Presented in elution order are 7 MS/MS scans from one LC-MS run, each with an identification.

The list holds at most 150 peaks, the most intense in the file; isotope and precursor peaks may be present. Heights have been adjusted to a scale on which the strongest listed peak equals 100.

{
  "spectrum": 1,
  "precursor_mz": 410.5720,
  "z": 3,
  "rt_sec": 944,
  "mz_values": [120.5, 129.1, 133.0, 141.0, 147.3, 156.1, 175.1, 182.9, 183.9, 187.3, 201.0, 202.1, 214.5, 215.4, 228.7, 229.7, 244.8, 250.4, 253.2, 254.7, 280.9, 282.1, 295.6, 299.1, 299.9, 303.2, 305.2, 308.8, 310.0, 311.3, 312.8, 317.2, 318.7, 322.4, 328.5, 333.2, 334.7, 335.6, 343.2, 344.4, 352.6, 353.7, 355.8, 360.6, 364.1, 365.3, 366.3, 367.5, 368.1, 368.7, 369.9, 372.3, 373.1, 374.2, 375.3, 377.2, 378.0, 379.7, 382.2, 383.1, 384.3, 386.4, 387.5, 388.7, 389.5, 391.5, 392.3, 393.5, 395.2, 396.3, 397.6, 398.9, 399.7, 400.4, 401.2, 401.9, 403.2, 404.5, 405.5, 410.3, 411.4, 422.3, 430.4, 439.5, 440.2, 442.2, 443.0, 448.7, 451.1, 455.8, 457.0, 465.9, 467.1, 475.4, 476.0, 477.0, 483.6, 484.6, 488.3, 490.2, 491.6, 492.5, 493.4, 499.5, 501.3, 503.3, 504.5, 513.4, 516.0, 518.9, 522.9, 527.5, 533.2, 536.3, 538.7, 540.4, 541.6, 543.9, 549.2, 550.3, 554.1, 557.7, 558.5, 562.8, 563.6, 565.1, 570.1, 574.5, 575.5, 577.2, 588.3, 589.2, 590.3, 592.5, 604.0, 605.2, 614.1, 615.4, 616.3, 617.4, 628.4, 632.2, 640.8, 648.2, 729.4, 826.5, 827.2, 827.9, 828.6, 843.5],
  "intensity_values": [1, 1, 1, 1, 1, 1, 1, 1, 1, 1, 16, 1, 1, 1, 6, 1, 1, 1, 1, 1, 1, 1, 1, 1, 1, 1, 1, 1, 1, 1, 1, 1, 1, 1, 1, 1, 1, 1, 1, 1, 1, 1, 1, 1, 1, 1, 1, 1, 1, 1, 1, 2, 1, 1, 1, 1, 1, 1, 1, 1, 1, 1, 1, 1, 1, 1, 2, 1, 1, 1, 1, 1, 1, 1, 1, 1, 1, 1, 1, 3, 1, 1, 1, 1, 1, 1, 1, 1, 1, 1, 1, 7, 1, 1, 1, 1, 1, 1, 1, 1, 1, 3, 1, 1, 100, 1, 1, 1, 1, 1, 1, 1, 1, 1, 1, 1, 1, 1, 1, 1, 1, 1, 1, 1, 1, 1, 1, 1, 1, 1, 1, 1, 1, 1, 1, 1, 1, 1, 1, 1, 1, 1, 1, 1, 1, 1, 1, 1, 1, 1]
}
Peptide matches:
- DIASNIKNAKR (prob. 90%)
PTMs: none
Protein: DNA-directed RNA polymerase subunit beta' (rpoC, A0A2T5IJC0)
Precursor neutral mass: 1228.694 Da
Explained peaks: 201.0 a2, 465.9 y8²⁺, 492.5 y9-H2O²⁺, 501.3 y9²⁺ or b5

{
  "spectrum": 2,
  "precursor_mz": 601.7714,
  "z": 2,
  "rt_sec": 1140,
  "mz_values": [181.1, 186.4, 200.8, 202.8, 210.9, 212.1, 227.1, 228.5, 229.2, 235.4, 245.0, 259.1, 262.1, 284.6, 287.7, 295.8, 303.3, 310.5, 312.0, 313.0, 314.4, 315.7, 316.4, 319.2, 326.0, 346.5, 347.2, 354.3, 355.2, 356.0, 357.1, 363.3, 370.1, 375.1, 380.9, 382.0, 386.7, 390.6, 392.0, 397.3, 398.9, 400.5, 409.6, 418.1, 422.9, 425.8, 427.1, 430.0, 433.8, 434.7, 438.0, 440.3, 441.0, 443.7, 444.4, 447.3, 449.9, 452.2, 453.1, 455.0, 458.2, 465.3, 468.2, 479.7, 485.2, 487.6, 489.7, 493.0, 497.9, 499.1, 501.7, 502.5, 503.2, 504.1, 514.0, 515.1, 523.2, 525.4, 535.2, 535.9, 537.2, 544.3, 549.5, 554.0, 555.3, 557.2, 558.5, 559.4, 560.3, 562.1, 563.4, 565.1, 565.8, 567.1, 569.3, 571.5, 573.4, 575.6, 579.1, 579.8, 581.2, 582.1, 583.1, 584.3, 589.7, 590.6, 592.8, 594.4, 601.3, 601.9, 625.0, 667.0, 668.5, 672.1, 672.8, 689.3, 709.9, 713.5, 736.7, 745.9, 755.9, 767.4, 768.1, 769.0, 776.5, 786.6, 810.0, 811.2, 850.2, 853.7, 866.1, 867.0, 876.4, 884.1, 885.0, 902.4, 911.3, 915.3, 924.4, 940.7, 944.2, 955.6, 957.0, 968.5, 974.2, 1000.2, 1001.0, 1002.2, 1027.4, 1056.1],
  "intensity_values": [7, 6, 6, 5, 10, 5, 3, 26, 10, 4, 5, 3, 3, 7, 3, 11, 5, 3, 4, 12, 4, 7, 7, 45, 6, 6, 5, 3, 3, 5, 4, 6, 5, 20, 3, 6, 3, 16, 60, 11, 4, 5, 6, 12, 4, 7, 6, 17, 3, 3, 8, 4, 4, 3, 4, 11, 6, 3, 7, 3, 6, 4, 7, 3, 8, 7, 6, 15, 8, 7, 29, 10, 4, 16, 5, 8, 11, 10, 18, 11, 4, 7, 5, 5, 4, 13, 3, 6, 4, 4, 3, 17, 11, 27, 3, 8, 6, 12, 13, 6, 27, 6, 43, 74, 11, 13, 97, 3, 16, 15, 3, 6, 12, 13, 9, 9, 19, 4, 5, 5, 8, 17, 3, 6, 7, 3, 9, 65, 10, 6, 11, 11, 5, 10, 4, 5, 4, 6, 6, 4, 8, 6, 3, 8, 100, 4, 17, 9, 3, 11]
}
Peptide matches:
- NNYTEYVGDK (prob. 99%)
PTMs: none
Protein: Formate acetyltransferase (C8U37_10680, A0A2T5IM95)
Precursor neutral mass: 1201.528 Da
Explained peaks: 210.9 b2-H2O, 262.1 y2, 319.2 y3, 375.1 b3-NH3, 392.0 b3, 418.1 y4, 493.0 b4, 581.2 y5, 582.1 y5 13C, 592.8 precursor-H2O²⁺, 811.2 y7, 884.1 b7, 885.0 b7 13C, 974.2 y8

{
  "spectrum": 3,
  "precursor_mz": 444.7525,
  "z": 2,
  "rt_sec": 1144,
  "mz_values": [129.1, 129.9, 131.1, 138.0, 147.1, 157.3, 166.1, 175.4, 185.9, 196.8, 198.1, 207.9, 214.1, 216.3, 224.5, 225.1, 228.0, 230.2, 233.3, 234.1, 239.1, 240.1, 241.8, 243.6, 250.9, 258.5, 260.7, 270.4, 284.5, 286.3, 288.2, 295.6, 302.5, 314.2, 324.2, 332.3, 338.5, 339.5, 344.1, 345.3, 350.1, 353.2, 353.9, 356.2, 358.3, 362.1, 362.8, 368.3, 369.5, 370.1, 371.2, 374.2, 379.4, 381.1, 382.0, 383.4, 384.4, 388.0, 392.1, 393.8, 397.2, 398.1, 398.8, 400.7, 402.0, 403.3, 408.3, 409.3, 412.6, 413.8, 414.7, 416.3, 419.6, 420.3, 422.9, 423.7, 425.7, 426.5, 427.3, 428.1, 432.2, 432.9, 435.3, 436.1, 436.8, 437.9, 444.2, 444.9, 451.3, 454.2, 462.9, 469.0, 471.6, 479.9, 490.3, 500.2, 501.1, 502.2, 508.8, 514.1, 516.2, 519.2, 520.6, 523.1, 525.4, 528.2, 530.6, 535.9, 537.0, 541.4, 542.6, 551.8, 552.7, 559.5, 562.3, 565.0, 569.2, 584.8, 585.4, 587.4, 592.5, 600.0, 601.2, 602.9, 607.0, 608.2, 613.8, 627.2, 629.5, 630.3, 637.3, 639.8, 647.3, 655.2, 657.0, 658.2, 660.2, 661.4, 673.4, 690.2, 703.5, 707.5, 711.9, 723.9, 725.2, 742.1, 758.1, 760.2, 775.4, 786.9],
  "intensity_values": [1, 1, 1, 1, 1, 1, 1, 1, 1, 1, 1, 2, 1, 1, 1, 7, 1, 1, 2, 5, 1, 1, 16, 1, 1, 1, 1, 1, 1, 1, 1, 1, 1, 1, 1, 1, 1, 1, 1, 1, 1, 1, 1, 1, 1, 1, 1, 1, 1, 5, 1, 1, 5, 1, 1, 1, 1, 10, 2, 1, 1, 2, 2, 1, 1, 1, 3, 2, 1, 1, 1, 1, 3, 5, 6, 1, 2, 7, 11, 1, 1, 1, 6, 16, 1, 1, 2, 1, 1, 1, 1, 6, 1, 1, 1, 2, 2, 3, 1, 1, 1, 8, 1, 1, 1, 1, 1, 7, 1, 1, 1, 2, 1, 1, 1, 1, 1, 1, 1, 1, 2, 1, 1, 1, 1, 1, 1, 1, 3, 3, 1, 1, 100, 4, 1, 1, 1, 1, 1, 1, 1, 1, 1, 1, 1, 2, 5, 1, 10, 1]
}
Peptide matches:
- IQQVWSK (prob. 99%)
PTMs: none
Protein: Protein translocase subunit SecA (secA, A0A2T5IMH3)
Precursor neutral mass: 887.490 Da
Explained peaks: 225.1 b2-NH3, 234.1 y2, 241.8 b2, 370.1 b3, 371.2 b3 13C, 388.0 y6²⁺, 420.3 y3, 469.0 b4, 502.2 y4-NH3, 519.2 y4, 630.3 y5-NH3, 647.3 y5, 655.2 b5, 775.4 y6

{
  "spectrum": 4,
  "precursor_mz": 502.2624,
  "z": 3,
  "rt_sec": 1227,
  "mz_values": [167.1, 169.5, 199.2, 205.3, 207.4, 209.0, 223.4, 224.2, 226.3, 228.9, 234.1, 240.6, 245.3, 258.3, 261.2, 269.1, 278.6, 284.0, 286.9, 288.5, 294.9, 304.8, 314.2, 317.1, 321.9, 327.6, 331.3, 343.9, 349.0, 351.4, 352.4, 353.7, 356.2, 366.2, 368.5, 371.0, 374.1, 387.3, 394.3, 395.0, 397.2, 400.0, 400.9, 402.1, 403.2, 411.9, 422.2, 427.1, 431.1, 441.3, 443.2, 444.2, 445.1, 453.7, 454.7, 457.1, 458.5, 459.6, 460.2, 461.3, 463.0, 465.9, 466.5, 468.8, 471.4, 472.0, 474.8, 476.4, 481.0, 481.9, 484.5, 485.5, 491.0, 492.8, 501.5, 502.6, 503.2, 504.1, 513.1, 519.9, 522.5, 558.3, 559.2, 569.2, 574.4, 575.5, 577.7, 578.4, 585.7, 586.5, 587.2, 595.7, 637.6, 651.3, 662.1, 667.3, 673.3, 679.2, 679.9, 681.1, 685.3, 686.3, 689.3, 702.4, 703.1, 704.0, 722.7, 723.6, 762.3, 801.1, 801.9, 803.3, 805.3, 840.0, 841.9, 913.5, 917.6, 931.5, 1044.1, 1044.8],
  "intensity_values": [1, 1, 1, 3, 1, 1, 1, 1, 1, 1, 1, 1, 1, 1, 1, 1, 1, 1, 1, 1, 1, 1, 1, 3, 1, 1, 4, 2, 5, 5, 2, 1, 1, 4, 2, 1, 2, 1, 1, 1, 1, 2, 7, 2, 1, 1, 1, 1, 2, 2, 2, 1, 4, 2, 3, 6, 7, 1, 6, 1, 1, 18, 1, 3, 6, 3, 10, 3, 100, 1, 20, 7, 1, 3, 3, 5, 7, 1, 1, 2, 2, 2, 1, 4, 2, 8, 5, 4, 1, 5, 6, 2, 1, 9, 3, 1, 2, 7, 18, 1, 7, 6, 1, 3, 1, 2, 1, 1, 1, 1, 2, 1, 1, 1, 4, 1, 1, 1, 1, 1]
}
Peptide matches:
- M(ox)GEQIEVQIEKGK (prob. 99%)
PTMs: oxidation on M1
Protein: Pyruvate carboxylase (C8U37_10548, A0A2T5IMW3)
Precursor neutral mass: 1503.765 Da
Explained peaks: 445.1 b4-NH3, 465.9 y8²⁺, 558.3 b5-NH3, 586.5 y10²⁺, 651.3 b11²⁺ or y11²⁺, 679.9 b12²⁺ or y12²⁺, 702.4 y6

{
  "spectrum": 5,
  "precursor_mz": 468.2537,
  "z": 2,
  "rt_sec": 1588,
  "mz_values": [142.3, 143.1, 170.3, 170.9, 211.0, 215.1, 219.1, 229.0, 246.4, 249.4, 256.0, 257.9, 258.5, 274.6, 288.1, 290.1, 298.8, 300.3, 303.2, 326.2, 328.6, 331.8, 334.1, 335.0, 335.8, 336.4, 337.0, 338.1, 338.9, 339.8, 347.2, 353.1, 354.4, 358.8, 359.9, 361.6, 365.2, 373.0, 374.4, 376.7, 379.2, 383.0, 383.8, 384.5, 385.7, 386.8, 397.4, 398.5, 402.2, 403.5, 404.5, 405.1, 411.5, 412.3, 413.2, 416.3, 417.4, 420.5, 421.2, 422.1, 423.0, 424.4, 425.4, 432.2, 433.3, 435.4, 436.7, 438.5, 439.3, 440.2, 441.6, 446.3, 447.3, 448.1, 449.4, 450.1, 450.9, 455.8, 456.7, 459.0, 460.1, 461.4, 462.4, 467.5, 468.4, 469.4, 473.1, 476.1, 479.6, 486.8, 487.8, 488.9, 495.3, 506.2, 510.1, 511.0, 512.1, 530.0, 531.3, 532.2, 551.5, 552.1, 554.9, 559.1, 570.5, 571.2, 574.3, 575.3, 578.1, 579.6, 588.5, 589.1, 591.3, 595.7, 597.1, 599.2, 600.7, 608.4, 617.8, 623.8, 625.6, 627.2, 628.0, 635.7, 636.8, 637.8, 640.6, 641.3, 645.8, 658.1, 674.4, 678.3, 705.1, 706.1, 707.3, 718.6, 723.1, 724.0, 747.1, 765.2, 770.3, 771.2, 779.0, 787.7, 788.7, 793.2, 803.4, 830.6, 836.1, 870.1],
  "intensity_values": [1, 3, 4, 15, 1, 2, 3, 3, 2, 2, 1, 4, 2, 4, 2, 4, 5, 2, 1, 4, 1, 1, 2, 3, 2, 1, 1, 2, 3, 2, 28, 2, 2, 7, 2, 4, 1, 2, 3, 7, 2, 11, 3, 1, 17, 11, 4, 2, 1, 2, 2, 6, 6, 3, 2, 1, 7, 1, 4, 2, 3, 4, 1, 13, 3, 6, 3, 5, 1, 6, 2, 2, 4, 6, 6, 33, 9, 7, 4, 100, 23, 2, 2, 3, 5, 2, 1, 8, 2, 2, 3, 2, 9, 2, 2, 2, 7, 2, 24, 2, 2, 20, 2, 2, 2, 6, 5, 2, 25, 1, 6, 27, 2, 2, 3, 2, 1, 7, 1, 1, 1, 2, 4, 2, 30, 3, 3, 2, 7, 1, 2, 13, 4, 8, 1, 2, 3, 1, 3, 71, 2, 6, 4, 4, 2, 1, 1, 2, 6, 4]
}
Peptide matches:
- AVSFAIGDR (prob. 99%)
PTMs: none
Protein: Alanine--tRNA ligase (alaS, A0A2T5IR94)
Precursor neutral mass: 934.493 Da
Explained peaks: 143.1 a2, 170.9 b2, 290.1 y2, 347.2 y3, 383.0 y7²⁺, 405.1 b4, 459.0 precursor-H2O²⁺, 476.1 b5, 531.3 y5, 532.2 y5 13C, 571.2 b6-H2O, 589.1 b6, 678.3 y6, 765.2 y7

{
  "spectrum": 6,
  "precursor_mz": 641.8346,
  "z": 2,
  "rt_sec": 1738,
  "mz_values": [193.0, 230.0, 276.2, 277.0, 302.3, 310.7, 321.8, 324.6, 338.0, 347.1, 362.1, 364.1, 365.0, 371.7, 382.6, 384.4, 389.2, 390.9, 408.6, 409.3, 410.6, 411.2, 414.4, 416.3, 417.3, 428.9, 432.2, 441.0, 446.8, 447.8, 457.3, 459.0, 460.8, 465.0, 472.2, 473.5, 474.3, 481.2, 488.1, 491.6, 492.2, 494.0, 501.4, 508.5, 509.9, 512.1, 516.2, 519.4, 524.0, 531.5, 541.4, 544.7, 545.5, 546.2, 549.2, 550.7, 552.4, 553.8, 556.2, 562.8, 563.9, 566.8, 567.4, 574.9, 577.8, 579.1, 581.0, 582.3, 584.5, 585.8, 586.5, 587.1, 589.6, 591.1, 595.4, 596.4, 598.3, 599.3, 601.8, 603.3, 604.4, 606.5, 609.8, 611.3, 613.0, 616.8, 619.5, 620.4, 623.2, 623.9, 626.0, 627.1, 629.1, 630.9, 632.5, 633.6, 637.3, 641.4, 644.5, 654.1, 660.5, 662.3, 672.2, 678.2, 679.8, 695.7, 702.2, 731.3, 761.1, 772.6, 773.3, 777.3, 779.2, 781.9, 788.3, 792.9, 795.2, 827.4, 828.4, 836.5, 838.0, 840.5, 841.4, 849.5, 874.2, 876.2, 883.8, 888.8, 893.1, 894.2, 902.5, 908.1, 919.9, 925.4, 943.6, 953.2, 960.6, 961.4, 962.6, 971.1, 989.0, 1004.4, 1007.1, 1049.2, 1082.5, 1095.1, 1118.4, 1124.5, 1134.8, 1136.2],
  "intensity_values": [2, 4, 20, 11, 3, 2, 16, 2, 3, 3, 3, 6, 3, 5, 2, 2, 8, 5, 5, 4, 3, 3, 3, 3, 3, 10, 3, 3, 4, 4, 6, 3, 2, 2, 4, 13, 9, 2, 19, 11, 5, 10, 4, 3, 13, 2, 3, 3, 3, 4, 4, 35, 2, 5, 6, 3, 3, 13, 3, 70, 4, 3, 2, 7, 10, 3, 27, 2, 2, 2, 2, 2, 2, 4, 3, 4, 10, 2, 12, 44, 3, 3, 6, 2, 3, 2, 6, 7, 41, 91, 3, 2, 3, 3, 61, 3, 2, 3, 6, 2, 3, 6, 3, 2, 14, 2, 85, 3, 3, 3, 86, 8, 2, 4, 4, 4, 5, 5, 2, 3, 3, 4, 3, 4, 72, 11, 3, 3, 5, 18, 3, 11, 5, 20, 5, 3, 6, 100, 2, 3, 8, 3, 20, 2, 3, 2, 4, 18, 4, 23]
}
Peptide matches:
- TGYSTAVDVLEK (prob. 99%)
PTMs: none
Protein: DNA polymerase I (polA, A0A2T5IQV1)
Precursor neutral mass: 1281.655 Da
Explained peaks: 276.2 y2, 321.8 b3, 389.2 y3, 390.9 b4-H2O, 488.1 y4, 509.9 b5, 553.8 y10-H2O²⁺, 562.8 y10²⁺, 581.0 b6, 603.3 y5, 604.4 y5 13C, 632.5 precursor-H2O²⁺, 702.2 y6, 773.3 y7, 795.2 b8, 874.2 y8, 876.2 b9-H2O, 894.2 b9, 961.4 y9, 962.6 y9 13C, 1007.1 b10, 1124.5 y10, 1136.2 b11

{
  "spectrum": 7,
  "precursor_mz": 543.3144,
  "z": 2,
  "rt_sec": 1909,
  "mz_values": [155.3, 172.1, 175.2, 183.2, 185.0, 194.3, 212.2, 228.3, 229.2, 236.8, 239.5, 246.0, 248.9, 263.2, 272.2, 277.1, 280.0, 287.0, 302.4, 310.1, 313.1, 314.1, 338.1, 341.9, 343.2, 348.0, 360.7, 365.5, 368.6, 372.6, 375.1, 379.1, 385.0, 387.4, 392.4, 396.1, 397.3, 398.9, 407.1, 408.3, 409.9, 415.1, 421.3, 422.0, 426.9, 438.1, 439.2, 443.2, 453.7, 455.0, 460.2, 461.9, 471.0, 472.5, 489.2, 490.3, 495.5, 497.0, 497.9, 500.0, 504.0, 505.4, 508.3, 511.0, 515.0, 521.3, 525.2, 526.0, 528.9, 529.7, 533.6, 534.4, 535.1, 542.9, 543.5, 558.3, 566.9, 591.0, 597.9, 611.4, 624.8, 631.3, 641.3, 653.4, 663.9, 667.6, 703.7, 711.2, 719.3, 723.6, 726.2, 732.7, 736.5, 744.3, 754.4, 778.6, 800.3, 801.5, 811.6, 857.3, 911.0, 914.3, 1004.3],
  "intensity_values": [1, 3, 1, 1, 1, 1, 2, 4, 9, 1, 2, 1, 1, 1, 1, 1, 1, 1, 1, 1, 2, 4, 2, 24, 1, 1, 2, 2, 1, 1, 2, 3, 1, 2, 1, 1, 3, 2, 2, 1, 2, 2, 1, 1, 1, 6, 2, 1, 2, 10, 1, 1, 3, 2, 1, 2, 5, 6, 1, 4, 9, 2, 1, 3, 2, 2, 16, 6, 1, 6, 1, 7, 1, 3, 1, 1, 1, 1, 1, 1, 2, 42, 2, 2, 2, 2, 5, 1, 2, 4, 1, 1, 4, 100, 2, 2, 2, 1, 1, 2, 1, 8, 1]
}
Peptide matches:
- NGGILPM(ox)VIR (prob. 99%)
PTMs: oxidation on M7
Protein: Aconitate hydratase (C8U37_101223, A0A2T5IRD3)
Precursor neutral mass: 1084.614 Da
Explained peaks: 172.1 b2, 229.2 b3, 314.1 a4, 341.9 b4, 438.1 b5-NH3, 439.2 b5-NH3 13C, 455.0 b5, 631.3 y5, 744.3 y6

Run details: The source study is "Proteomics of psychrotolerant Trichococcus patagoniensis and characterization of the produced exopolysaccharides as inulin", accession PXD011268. organism=Trichococcus patagoniensis. The study examines cold adaptation in the psychrotolerant bacterium Trichococcus patagoniensis, which grows best at 30 °C but can grow below 0 °C and produces exopolysaccharide in the cold. Proteomes of cells grown at 0 °C and 30 °C were compared in quadruplicate cultures. Each sample was split into 4 gel slices, and the exopolysaccharide was characterised. The sample: strain: DSM 18806T; material: cells; treatment: growth at 0 °C; extract: French press lysate, in-gel tryptic digest; fraction: gel slice a. Digested with trypsin. Spectra from LTQ Orbitrap, fragmentation method CID. Fragment m/z values are accurate only to about 0.5.